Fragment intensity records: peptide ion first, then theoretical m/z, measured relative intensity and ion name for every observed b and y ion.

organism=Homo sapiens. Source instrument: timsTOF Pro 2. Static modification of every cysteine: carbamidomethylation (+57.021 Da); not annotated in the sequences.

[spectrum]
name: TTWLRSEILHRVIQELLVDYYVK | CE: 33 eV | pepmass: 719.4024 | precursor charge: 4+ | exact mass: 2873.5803
# m/e	I(rel)	assignment
246.181	0.608	y2
409.245	0.392	y3
437.725	0.431	b7++
450.247	0.713	y7++
506.789	0.608	y8++
550.809	0.757	b9++
571.311	0.801	y9++
572.308	0.332	y4
635.340	0.646	y10++
687.335	0.674	y5
741.416	0.425	y12++
745.399	0.348	b6
746.923	0.403	b12++
786.403	1.000	y6
803.465	0.685	b13++
819.467	0.542	y13++
867.494	0.641	b14++
874.442	0.354	b7
887.996	0.983	y14++
899.487	0.602	y7
932.015	0.569	b15++
944.538	0.232	y15++
987.526	0.276	b8
988.557	0.923	b16++
1001.080	0.563	y16++
1012.571	0.398	y8
1045.099	0.950	b17++
1100.610	0.370	b9
1141.614	0.354	y9
1152.147	0.287	b19++
1233.679	0.155	b20++
1269.672	0.337	y10

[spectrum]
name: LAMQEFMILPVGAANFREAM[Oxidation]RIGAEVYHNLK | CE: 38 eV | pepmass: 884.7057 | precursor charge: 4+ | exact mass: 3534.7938
# m/e	I(rel)	assignment
316.169	0.443	b3
444.228	0.917	b4
487.259	0.797	y8++
573.270	0.380	b5
720.339	0.601	b6
851.379	0.272	b7
902.473	0.633	y7
964.463	0.544	b8
1032.526	0.912	y17++
1077.547	0.266	b9
1103.563	0.816	y19++
1143.616	1.000	y10
1286.676	0.741	y23++

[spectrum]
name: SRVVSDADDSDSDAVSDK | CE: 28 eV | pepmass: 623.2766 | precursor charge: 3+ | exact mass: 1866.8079
# m/e	I(rel)	assignment
473.217	0.613	b9++
516.733	1.000	b10++
710.795	0.503	b14++
715.373	0.522	b7
721.336	0.574	y7
836.363	0.555	y8
1153.449	0.323	y11

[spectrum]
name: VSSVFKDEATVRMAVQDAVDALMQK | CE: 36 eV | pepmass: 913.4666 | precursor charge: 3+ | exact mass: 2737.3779
# m/e	I(rel)	assignment
590.333	0.745	y5
810.924	0.931	b15++
875.466	1.000	y8
888.461	0.431	y16++
932.467	0.608	b17++
1075.033	0.480	b20++
1110.552	0.863	b21++
1167.094	0.863	b22++
1183.596	0.676	y21++
1233.130	0.500	y22++

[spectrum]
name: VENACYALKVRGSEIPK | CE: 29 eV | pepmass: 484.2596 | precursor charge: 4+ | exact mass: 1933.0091
# m/e	I(rel)	assignment
243.650	0.308	y4++
244.166	0.880	y2
343.161	0.940	b3
486.292	0.414	y4
525.258	0.662	b9++
563.851	0.459	y10++
599.369	0.526	y11++
680.901	0.790	y12++
681.353	0.677	b12++
760.916	1.000	y13++
796.435	0.707	y14++
853.456	0.226	y15++
921.413	0.391	b8
1013.610	0.662	y9
1126.694	0.526	y10

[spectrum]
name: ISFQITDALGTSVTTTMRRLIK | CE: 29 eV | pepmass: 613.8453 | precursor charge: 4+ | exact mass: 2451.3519
# m/e	I(rel)	assignment
476.250	0.320	b4
560.337	0.493	y9++
589.334	0.338	b5
609.871	0.729	y10++
653.387	0.765	y11++
703.911	0.373	y12++
732.422	1.000	y13++
788.964	0.564	y14++
805.409	0.240	b7
824.482	0.373	y15++
876.446	0.387	b8
881.996	0.365	y16++
932.520	0.427	y17++
989.062	0.378	y18++

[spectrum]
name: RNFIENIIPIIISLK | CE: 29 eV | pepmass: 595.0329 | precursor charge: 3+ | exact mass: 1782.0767
# m/e	I(rel)	assignment
330.677	0.209	b5++
387.698	0.199	b6++
392.271	0.361	y7++
418.220	0.204	b3
444.240	0.331	b7++
448.813	0.398	y8++
460.313	0.169	y4
531.304	0.221	b4
573.397	0.388	y5
660.346	0.214	b5
686.481	0.077	y6
774.389	0.323	b6
783.534	1.000	y7
887.473	0.301	b7
896.618	0.127	y8
1000.557	0.246	b8

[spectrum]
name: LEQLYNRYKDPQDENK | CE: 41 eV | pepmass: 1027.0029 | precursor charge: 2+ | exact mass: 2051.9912
# m/e	I(rel)	assignment
390.198	1.000	y3
647.340	0.901	b5
730.337	1.000	y6
845.364	0.772	y7
1323.669	0.446	b10

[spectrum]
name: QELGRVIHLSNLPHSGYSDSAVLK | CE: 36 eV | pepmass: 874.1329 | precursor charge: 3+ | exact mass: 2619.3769
# m/e	I(rel)	assignment
624.346	0.839	b11++
630.815	0.496	y12++
632.361	0.146	y6
680.888	0.854	b12++
869.971	0.146	b16++
1125.603	0.066	y21++
1131.567	1.000	b21++
1181.101	0.416	b22++
1260.622	0.577	y12
1360.770	0.416	b12

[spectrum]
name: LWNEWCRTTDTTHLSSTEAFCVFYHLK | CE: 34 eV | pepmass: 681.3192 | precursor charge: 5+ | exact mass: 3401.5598
# m/e	I(rel)	assignment
260.197	0.615	y2
300.171	0.518	b2
354.197	0.574	y5++
397.256	0.492	y3
403.732	0.482	y6++
560.319	1.000	y4
681.798	0.374	b10++
707.388	0.692	y5
729.336	0.323	b5
751.361	0.528	y12++
794.877	0.543	y13++
806.456	0.625	y6
851.376	0.651	b13++
907.918	0.518	b14++
919.948	0.436	y15++
951.434	0.159	b15++
966.487	0.564	y7
1045.467	0.682	b7
1045.473	0.461	b17++
1109.995	0.564	b18++
1113.555	0.559	y8
1145.513	0.528	b19++
1146.515	0.651	b8
1362.590	0.436	b10